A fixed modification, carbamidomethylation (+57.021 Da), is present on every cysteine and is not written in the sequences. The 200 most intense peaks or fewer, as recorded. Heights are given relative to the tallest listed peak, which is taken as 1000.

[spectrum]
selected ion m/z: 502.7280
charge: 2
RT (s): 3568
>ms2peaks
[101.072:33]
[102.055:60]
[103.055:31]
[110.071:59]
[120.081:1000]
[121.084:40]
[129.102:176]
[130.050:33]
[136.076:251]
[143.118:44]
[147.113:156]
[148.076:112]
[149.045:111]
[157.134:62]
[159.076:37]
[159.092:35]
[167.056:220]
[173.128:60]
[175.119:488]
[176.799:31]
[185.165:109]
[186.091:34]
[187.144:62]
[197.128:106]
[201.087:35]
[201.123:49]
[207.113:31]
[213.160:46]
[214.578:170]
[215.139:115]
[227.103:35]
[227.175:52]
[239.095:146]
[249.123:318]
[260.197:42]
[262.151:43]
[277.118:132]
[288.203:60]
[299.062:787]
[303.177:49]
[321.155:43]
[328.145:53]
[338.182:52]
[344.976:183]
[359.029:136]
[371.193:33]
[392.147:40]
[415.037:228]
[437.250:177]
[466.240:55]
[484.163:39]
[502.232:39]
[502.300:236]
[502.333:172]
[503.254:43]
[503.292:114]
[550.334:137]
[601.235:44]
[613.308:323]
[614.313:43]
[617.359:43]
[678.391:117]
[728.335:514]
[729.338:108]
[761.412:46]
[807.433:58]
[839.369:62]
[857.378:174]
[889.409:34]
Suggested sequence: FEDFYQR
Confidence in the match: very high
Other contenders: none close
PTMs: none
Formula: C47H61N11O14
Mass error: +1.5 ppm
Intensity explained: 42%
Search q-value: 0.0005
Observed mass: 1003.441 Da
Fragment matches:
y_1 175.119
y_2 303.177
y_3 466.240
y_4 613.308
y_5 728.335
y_6 857.378
b_2 277.118
b_3 392.147
y_6-H2O 839.369
a_2 249.123
imm. Q 101.072
imm. E 102.055
imm. F 120.081
imm. Y 136.076
imm. F 13C 121.084
y_4 13C 614.313
y_5 13C 729.338

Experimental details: The protease used was trypsin. Measured on Q Exactive HF.